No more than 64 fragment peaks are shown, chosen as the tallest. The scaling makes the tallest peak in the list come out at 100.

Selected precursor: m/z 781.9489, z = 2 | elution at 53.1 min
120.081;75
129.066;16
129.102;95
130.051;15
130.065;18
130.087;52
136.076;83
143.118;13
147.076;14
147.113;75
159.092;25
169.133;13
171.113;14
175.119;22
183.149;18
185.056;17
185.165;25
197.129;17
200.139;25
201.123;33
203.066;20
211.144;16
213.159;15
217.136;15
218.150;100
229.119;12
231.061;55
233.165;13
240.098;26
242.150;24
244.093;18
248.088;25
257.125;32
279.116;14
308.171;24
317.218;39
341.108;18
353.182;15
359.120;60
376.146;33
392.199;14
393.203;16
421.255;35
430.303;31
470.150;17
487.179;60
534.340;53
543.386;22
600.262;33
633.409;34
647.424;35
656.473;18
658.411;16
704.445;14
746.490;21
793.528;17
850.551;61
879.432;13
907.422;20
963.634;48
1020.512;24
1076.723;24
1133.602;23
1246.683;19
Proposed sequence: DDQQLLGHLLLVAK (99%)
Molecular formula: C70H119N19O21
Calculated monoisotopic mass: 1561.8828 Da
Precursor mass error: +0.3 ppm
Matched intensity: 64%
Backbone bonds with an ion: 12 of 13
Protein: Adenosine 5'-monophosphoramidase HINT2 (Hint2, Q9D0S9)
Location: 106-119
Stretches of unproven order: none
Explained peaks:
y1-H2O	129.102
y1-NH3	130.087
internal LG-CO	143.118
y1	147.113
internal LG	171.113
internal LV-CO	185.165
y2-H2O	200.139
y2-NH3	201.123
a2	203.066
internal LV	213.159
y2	218.150
b2	231.061
internal QL	242.150
internal DQ	244.093
internal QQ	257.125
internal LGH	308.171
y3	317.218
b3-H2O	341.108
b3	359.120
internal LLGH	421.255
y4	430.303
b4-NH3	470.150
b4	487.179
y5	543.386
b5	600.262
y6	656.473
y12-NH3++	658.411
y7	793.528
y8	850.551
a8	879.432
b8	907.422
y9	963.634
b9	1020.512
y10	1076.723
b10	1133.602
b11	1246.683

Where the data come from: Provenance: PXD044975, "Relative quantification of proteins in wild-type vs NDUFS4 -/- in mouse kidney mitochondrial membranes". Material from Mus musculus was analysed. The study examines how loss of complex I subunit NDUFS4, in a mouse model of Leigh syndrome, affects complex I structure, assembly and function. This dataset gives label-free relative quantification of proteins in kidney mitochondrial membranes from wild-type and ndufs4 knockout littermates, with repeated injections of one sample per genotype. Protease used: trypsin. The mass spectrometer used was Q Exactive HF, with HCD as the fragmentation method.